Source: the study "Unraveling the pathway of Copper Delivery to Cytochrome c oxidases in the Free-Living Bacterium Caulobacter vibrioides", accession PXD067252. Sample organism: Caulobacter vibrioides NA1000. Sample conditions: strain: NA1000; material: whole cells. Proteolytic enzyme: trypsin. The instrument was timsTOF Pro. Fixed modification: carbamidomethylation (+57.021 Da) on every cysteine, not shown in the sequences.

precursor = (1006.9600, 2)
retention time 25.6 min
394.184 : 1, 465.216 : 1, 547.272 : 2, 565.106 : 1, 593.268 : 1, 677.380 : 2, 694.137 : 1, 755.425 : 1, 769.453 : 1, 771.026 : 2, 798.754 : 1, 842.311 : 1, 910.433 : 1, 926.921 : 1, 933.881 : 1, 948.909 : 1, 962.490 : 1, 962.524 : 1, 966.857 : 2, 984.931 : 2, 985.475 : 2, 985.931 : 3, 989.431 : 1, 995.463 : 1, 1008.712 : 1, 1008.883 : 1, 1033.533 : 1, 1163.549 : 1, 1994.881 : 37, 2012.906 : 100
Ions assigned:
394.184 b3
465.216 b4
547.272 b5-NH3
677.380 b6
962.490 b9
2012.906 precursor
Proposed sequence: QHQAVLDAVSCGDAEGAER [60%]
Observed mass: 2011.905 Da